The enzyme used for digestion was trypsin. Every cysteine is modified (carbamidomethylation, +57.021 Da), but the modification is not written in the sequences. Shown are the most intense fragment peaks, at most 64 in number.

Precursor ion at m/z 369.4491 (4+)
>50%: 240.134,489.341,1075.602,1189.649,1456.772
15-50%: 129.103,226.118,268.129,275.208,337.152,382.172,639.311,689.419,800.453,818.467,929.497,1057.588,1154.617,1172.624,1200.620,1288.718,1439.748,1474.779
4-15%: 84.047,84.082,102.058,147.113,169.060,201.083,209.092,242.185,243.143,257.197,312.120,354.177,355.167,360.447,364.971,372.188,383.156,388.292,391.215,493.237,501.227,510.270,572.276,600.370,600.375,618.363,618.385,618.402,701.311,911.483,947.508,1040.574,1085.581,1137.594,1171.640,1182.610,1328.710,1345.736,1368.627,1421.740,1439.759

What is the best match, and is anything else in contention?
1. EGVNKEEAETIKK 99%

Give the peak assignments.
84.082 (Imm-K-NH3), 129.103 (y1-H2O), 147.113 (y1), 169.060 (b2-H2O), 242.185 (internal IK), 257.197 (y2-H2O), 268.129 (b3-H2O), 275.208 (y2), 354.177 (internal NKE-H2O), 372.188 (internal NKE), 382.172 (b4-H2O), 383.156 (b4-NH3), 388.292 (y3), 489.341 (y4), 510.270 (b5-H2O), 600.370 (y5-H2O), 618.385 (y5), 639.311 (b6-H2O), 689.419 (y6), 800.453 (y7-H2O), 818.467 (y7), 929.497 (y8-H2O), 947.508 (y8), 1057.588 (y9-H2O), 1075.602 (y9), 1171.640 (y10-H2O), 1172.624 (y10-NH3), 1189.649 (y10), 1288.718 (y11), 1328.710 (y12-NH3), 1345.736 (y12), 1474.779 (parent)

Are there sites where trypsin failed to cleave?
The peptide has 2, after K5 and K12.

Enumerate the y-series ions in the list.
y1, y2, y3, y4, y5, y6, y7, y8, y9, y10, y11 and y12.

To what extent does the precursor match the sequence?
The calculated value is m/z 369.4491, and the resulting error is -0.1 ppm.

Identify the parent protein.
Large ribosomal subunit protein bL12 (rplL, P55834, Helicobacter pylori), residues 101 to 113.